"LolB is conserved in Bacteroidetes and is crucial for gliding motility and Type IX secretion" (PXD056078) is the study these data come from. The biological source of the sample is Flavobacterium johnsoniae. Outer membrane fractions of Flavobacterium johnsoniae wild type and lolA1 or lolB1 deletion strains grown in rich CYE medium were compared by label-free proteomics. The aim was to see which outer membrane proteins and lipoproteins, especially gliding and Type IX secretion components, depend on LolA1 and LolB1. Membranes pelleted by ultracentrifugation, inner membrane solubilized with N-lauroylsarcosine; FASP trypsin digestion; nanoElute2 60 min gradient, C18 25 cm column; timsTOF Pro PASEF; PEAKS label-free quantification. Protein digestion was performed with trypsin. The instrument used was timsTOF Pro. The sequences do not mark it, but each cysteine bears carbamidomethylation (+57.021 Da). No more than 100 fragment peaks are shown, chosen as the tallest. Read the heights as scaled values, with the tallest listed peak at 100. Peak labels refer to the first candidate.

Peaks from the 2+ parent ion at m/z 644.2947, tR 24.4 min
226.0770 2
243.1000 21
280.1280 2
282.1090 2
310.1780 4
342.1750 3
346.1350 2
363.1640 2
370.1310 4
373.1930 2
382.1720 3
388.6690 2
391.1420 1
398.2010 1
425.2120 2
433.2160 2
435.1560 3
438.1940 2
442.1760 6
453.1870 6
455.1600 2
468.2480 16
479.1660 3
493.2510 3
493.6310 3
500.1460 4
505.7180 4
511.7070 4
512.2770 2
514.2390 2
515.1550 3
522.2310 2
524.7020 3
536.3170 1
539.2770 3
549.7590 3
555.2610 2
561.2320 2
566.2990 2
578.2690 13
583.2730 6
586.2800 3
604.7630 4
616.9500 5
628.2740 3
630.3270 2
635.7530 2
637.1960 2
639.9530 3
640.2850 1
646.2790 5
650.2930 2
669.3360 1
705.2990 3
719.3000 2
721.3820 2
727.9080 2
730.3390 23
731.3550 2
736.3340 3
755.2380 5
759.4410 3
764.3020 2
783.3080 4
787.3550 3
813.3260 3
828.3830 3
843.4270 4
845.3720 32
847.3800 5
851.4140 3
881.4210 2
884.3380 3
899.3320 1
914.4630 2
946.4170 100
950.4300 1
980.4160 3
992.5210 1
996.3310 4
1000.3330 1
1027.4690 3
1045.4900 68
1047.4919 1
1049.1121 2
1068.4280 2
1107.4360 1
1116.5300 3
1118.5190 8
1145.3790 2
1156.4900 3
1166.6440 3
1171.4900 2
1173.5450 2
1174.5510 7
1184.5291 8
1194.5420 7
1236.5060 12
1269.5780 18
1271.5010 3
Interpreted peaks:
310.1780 → y2
468.2480 → y4
583.2730 → y5
730.3390 → y6
845.3720 → y7
946.4170 → y8
1045.4900 → y9
1116.5300 → y10
1173.5450 → y11
342.1750 → b4
1027.4690 → y9-H2O
514.2390 → y9-H2O++
549.7590 → y10-H2O++
578.2690 → y11-H2O++
425.2120 → b5-H2O
435.1560 → int. DFDG
Assignment: NGAVTDFDGTYK
Reliability: confident, 99%
Modifications: none
Formula: C56H82N14O21
Calculated mass: 1286.5779 Da
Share of listed intensity explained: 50%
Bonds covered: 9 of 11
From protein: SusC-like TonB-dependent receptor (Fjoh_2020, A5FIC3)
Location: 58-69
Observed mass: 1286.575 Da